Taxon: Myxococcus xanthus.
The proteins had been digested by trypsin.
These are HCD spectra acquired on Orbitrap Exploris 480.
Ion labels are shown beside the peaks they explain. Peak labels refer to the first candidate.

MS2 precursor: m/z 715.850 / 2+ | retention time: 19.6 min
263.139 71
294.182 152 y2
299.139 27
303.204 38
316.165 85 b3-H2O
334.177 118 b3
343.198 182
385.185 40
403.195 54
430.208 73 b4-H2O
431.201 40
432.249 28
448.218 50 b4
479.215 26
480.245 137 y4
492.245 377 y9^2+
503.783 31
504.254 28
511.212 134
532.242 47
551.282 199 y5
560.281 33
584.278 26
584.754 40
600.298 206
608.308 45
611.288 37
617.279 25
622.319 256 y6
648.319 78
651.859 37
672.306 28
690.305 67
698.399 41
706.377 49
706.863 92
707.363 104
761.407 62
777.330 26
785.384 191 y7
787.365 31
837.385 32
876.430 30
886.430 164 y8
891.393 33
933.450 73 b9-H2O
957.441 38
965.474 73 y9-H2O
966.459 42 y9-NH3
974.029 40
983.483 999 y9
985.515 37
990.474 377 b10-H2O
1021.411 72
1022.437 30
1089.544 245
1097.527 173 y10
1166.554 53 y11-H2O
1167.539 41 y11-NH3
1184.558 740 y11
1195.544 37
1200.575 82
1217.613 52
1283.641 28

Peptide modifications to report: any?
No reportable modification.

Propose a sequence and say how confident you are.
FVSNPTYAAGEFK (prob. 99%)

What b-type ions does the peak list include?
b3 and b4.

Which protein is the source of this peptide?
Uncharacterized protein (BHS09_30805, A0AAE6KV10), residues 76 to 88 (not unique: other genes encoding it, 1).

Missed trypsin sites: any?
Zero missed sites.

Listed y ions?
y2, y4, y5, y6, y7, y8, y9, y10 and y11.